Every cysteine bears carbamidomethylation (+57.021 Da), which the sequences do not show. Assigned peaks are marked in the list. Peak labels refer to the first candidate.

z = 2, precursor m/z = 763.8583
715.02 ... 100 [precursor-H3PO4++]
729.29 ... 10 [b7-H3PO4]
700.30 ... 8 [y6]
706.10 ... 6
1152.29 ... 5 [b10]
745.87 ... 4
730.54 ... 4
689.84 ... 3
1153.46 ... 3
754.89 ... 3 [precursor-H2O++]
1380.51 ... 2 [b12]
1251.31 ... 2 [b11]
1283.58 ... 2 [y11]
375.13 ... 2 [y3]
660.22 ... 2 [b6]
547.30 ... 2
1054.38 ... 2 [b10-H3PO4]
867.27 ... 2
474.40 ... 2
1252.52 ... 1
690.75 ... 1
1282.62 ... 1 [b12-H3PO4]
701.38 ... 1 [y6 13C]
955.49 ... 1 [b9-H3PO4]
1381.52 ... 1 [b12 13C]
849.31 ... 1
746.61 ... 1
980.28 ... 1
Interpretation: RSSSELS[+79.9663]PEVVEK, 99%
Mods: phosphorylation on S7
Molecular formula: C60H104N17O27P
Calculated mass: 1525.7025 Da
Explained intensity: 82%
Bonds covered: 6 of 12
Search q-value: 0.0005
Taxon: Mus musculus
Measured neutral mass: 1525.702 Da
Order not fixed by the main ion series: R1-S2, S3-L6, P8-V10

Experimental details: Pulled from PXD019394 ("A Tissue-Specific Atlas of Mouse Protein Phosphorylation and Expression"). Organism(s): Mus musculus. Sample details: run type: fraction series; material: testis; extract: phosphopeptides, SCX-IMAC enrichment; fraction: 10. The enzyme used for digestion was trypsin. Setup: LTQ Orbitrap, CID. Fragment m/z values are accurate only to about 0.5.